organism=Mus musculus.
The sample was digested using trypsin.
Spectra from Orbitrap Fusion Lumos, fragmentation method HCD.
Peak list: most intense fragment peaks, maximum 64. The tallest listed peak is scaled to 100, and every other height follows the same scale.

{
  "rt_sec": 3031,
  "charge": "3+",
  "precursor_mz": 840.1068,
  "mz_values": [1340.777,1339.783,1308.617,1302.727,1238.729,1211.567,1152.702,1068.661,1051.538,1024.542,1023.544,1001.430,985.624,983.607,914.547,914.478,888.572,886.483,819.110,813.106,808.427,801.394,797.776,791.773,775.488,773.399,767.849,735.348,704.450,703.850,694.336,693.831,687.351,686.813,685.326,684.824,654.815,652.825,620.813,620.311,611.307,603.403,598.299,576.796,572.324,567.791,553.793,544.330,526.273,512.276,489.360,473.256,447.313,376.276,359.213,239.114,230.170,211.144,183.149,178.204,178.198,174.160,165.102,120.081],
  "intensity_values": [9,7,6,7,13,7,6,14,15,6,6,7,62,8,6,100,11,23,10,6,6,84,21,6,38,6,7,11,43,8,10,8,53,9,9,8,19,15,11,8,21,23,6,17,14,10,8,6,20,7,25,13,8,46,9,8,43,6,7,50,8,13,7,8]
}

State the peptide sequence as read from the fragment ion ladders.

A neutral mass of 2517.299 Da follows from the precursor at m/z 840.1068 with charge 3+.

y ladder, starting at 19.018 for water plus a proton, read from the C-terminus:
y1 376.276: +357.258 = K(+229.16)
y2 489.360: +113.084 = L/I
y3 603.403: +114.043 = N
y4 704.450: +101.047 = T
y5 775.488: +71.038 = A
y6 888.572: +113.084 = L/I
y7 985.624: +97.052 = P
MH+ - last y ion: 1532.68 = residues left unassigned

Take a proton (1.007) as the start and read the b series from the N-terminus:
b1 359.213: +358.206 = E with the terminal +229.16
b2 473.256: +114.043 = N
b3 572.324: +99.068 = V
b4 687.351: +115.027 = D
b5 801.394: +114.043 = N
b6 914.478: +113.084 = L/I
b7 1051.538: +137.060 = H

The complement of y 985.624 lies 482.15 from b 1051.538: residues left unassigned

Combined: (tmt)-ENVDNLH[gap 482.15]PLATNLK(tmt). These steps give only the mass of each gap. I and L are not distinguished.

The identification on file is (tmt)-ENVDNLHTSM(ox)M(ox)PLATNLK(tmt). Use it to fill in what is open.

The gap of 482.15 is TSM(ox)M(ox), calculated 482.151.
Whole peptide: calculated 2517.297 Da, measured 2517.299.

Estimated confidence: 0.99
Marked peaks:
914.478,b6
801.394,b5
985.624,y7
687.351,b4
376.276,y1
230.170,whole tag
704.450,y4
775.488,y5
489.360,y2
886.483,a6
603.403,y3
611.307,b9-H2O²⁺
526.273,b7²⁺
576.796,b8²⁺
1051.538,b7
572.324,b3
1068.661,y8-CH4SO
473.256,b2
888.572,y6
620.813,b9²⁺ iso1
567.791,b8-H2O²⁺
694.336,b10²⁺ iso1
359.213,b1
685.326,b10-H2O²⁺ iso1
693.831,b10²⁺
620.311,b9²⁺
239.114,internal HT
684.824,b10-H2O²⁺
183.149,internal PL-CO
1302.727,y10-CH4SO
773.399,a5
211.144,internal PL
544.330,a3
1024.542,a7 iso1
1023.544,a7